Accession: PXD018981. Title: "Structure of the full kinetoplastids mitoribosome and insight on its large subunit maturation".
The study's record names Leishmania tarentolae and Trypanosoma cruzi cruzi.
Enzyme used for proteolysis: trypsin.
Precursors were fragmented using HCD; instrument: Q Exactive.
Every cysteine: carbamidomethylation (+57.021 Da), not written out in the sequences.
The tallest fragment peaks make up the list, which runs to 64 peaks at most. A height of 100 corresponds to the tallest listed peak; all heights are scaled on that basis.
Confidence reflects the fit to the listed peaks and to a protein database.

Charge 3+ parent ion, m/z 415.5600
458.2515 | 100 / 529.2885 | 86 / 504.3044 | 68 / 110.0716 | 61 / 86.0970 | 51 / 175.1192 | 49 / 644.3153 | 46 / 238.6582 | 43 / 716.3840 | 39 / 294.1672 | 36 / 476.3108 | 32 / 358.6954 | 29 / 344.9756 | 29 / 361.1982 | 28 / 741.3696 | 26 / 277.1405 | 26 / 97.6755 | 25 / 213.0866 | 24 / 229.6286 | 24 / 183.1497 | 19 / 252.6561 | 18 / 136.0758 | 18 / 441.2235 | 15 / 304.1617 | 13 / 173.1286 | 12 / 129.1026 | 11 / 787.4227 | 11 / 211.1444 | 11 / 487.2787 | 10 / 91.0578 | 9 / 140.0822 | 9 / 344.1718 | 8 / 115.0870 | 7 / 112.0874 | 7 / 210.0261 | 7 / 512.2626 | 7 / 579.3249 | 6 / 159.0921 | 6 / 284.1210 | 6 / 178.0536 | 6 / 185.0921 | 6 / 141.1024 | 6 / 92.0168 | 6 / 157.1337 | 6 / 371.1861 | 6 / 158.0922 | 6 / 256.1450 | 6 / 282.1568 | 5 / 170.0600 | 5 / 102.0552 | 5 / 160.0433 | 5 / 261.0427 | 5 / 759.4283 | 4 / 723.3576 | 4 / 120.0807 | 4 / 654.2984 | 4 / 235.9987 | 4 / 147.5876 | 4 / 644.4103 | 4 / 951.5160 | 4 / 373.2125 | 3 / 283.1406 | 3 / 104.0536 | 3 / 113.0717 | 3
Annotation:
| m/z | ion |
|---|---|
| 175.1192 | y1 +R |
| 361.1982 | y2 +W |
| 458.2515 | y3 +P |
| 229.6286 | y3^2 |
| 529.2885 | y4 +A |
| 644.3153 | y5 +D |
| 741.3696 | y6 +P |
| 371.1861 | y6^2 |
| 294.1672 | b2 +HR |
| 147.5876 | b2^2 |
| 504.3044 | b4 +PL |
| 252.6561 | b4^2 |
| 716.3840 | b6 +PD |
| 358.6954 | b6^2 |
| 787.4227 | b7 +A |
| 158.0922 | y1-NH3 |
| 344.1718 | y2-NH3 |
| 441.2235 | y3-NH3 |
| 512.2626 | y4-NH3 |
| 723.3576 | y6-H2O |
| 277.1405 | b2-NH3 |
| 373.2125 | b3-H2O |
| 487.2787 | b4-NH3 |
| 476.3108 | a4 |
| 759.4283 | a7 |
| 183.1497 | internal-PL-CO |
| 185.0921 | internal-PD-CO |
| 211.1444 | internal-PL |
| 213.0866 | internal-PD |
| 86.0970 | imm. L/I |
| 110.0716 | imm. H |
| 112.0874 | imm. R-NH3 |
| 159.0921 | imm. W |
Peptide call: HRPLPDAPWR [0.99]
PTMs: none
Formula: C57H85N19O13
Theoretical neutral mass: 1243.6574 Da
Mass error: +0.6 ppm
Intensity explained: 76%
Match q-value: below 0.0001
From protein: Uncharacterized protein (LtaPh_2808600, A0A640KKI8)